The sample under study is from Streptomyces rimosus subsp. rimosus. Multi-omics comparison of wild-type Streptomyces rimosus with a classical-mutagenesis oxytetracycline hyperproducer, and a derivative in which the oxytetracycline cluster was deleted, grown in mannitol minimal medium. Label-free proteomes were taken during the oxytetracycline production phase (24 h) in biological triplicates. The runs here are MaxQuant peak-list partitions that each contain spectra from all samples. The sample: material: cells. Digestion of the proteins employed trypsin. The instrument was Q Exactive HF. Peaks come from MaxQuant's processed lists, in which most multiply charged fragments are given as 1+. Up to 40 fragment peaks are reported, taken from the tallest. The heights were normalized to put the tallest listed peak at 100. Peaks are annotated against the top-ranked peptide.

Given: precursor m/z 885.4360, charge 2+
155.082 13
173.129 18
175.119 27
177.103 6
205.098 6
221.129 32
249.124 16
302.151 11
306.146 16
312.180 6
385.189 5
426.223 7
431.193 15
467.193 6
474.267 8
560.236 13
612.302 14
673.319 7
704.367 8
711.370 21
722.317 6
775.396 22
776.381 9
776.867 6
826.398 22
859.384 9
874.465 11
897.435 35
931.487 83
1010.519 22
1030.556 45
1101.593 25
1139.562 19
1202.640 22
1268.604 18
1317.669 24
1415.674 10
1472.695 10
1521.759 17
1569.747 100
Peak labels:
- 175.119: y1
- 474.267: y4
- 775.396: y7
- 874.465: y8
- 931.487: y9
- 1030.556: y10
- 1101.593: y11
- 1202.640: y12
- 1317.669: y13
- 1521.759: y15
- 249.124: b2
- 306.146: b3
- 826.398: y16-17^2
- 722.317: b7-18
- 221.129: a2
- 177.103: int(FG-28)
- 205.098: int(FG)
- 467.193: int(FGFD)
Top candidate: TFGFDTAVGVATEAIDR, confident, 99%
Error: -3.2 ppm | Share of listed intensity explained: 51% | Measured neutral mass: 1768.857 Da | Order taken from the database: T1-F2, A11-E13, A14-D16